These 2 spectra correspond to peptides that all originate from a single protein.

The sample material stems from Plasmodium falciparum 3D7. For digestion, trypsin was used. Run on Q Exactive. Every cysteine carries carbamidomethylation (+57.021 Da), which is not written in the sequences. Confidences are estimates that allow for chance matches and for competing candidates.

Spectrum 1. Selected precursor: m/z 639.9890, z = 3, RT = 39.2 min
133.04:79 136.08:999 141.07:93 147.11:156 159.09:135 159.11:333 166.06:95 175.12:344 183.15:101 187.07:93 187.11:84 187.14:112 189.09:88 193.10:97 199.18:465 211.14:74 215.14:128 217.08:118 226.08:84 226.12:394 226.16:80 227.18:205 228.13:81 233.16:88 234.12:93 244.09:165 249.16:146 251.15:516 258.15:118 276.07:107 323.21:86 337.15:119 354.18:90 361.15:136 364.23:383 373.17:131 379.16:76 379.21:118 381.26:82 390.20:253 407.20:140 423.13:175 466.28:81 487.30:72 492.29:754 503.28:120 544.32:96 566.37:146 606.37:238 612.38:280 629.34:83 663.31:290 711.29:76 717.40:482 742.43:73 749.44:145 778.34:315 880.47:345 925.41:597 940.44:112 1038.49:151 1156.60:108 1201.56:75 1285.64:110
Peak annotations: 147.11 is y1 +K; 390.20 is y3 +NE; 503.28 is y4 +L; 663.31 is y5 +C; 778.34 is y6 +D; 925.41 is y7 +F; 1038.49 is y8 +I; 1201.56 is y9 +Y; 251.15 is b2 +IH; 364.23 is b3 +I; 492.29 is b4 +Q; 717.40 is b6 +PQ; 880.47 is b7 +Y; 258.15 is y2-H2O; 373.17 is y3-NH3; 226.08 is int(NE-H2O); 226.12 is int(QP); 228.13 is int(LN); 244.09 is int(NE); 276.07 is int(DC); 354.18 is int(QPQ); 379.21 is int(HIQ); 423.13 is int(FDC); 133.04 is C(cam) immonium; 136.08 is Y immonium
Best match: IHIQPQYIFDCLNEK
ID confidence: high, 99%

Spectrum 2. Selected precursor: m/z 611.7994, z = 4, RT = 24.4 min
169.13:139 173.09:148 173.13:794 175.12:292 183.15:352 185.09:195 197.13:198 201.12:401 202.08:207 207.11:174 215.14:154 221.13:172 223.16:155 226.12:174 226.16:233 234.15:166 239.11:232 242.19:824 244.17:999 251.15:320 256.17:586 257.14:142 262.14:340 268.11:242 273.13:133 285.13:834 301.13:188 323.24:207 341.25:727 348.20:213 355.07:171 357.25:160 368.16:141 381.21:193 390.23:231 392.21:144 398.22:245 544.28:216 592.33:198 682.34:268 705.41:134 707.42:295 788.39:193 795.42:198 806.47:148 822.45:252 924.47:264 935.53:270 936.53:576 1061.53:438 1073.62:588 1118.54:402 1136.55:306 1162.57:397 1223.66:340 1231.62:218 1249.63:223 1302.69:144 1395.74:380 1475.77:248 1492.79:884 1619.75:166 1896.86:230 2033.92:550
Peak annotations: 262.14 is y2 +DK; 390.23 is y3 +K; 682.34 is y5 +YE; 795.42 is y6 +I; 398.22 is y6 2+; 924.47 is y7 +E; 1061.53 is y8 +H; 1162.57 is y9 +T; 1896.86 is y15; 2033.92 is y16 +H; 201.12 is b2 +IS; 173.13 is a2; 348.20 is int(PIH); 368.16 is int(THE)
Best match: ISPIHYDDNNITHEIYEKDK
ID confidence: high, 99%

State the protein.
Pescadillo homolog (PES, Q8IIS5).

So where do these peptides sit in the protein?
ISPIHYDDNNITHEIYEKDK (416-435), IHIQPQYIFDCLNEK (450-464).

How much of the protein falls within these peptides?
Residues covered: 35; residues in the protein: 643; coverage: 5%.